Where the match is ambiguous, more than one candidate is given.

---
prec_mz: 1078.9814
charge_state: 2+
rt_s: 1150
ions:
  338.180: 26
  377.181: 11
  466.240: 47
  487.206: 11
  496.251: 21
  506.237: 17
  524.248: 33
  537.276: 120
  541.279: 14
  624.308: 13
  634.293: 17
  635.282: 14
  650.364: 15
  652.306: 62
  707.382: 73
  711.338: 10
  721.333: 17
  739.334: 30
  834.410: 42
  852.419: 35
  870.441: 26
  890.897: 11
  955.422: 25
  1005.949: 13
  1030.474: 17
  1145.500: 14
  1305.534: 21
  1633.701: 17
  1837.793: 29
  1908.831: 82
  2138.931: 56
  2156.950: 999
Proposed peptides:
1. FTAGFQSIC(+57.02)DC(+57.02)YGIAQYR 99%
Modified residues: carbamidomethylation on C9 and carbamidomethylation on C11
Formula: C95H137N25O29S2
Monoisotopic mass: 2155.9455 Da
Mass error: +1.3 ppm
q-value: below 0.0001
Source protein: V-type proton ATPase subunit a, vacuolar isoform (VPH1, P32563)
Neutral mass: 2155.948 Da
Interpreted peaks: 338.180 (y2) | 377.181 (b4) | 466.240 (y3) | 496.251 (a5) | 506.237 (b5-H2O) | 524.248 (b5) | 537.276 (y4) | 624.308 (a6) | 634.293 (b6-H2O) | 635.282 (b6-NH3) | 650.364 (y5) | 652.306 (b6) | 707.382 (y6) | 721.333 (b7-H2O) | 739.334 (b7) | 834.410 (b8-H2O) | 852.419 (b8) | 870.441 (y7) | 890.897 (y14^2) | 1030.474 (y8) | 1145.500 (y9) | 1305.534 (y10) | 1633.701 (y13) | 1837.793 (y15) | 1908.831 (y16) | 2156.950 (precursor)

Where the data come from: Material from Saccharomyces cerevisiae was analysed. Vacuoles were isolated from wild-type and vps35 deletion Saccharomyces cerevisiae grown to stationary phase and analysed by label-free proteomics. The aim was to identify retromer cargoes that accumulate in vacuoles when the retromer subunit Vps35 is missing. Sample conditions: strain: BY4741; material: isolated vacuoles; genotype: vps35 deletion; time: stationary phase. The digestion used trypsin. Spectra from timsTOF Pro.